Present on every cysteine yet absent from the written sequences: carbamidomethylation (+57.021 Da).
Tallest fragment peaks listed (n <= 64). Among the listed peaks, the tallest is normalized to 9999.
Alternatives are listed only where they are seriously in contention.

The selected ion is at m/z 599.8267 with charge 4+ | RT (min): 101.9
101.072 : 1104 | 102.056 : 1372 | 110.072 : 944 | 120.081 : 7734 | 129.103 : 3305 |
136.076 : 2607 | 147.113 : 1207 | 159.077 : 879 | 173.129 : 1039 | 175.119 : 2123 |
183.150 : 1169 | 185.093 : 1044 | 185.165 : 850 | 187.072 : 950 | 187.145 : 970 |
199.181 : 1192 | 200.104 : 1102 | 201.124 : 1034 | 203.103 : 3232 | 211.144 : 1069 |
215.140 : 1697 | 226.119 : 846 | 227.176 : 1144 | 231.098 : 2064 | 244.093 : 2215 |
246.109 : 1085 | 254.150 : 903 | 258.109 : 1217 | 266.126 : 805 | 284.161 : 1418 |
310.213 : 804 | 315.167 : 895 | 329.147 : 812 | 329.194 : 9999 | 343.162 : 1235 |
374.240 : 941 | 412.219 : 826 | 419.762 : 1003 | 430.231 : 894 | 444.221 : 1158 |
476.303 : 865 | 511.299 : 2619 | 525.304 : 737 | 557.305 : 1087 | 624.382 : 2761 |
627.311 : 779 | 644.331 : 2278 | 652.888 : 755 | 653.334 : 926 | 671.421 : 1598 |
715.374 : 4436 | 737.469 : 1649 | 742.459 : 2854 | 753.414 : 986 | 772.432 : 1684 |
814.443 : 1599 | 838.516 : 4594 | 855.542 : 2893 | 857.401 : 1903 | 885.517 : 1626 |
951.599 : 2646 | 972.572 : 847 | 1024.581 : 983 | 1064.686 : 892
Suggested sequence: TENKPTGEFAQEIITIIHQVK 99%
Mods: none
Elemental formula: C107H174N28O34
Monoisotopic mass: 2395.2747 Da
Share of listed intensity explained: 38%
Backbone bonds with an ion: 10 of 20
From protein: BCLAF1 and THRAP3 family member 3 (BCLAF3, A2AJT9)
Measured neutral mass: 2395.278 Da
Order not shown by the fragments: T1-E2, N3-E8, F9-E12, Q19-V20
Assigned peaks: 101.072 -> Imm-Q; 102.056 -> Imm-E; 110.072 -> Imm-H; 120.081 -> Imm-F; 129.103 -> y1-H2O; 147.113 -> y1; 203.103 -> a2; 231.098 -> b2; 329.147 -> internal-AQE; 374.240 -> y3; 419.762 -> y7^2; 476.303 -> y8^2; 511.299 -> y4; 624.382 -> y5; 652.888 -> y11-NH3^2; 737.469 -> y6; 838.516 -> y7; 857.401 -> b8; 951.599 -> y8; 1064.686 -> y9
Likely co-fragmented peptide: SGTLALVEPLVASLDPGR (3+, m/z 599.00): 175.119 -> y1; 246.109 -> b3; 329.194 -> y3; 430.231 -> b5; 444.221 -> y4; 557.305 -> y5; 715.374 -> y7; 814.443 -> y8; 1024.581 -> y10

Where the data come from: The sample analysed here came from Homo sapiens. Ions fragmented via HCD.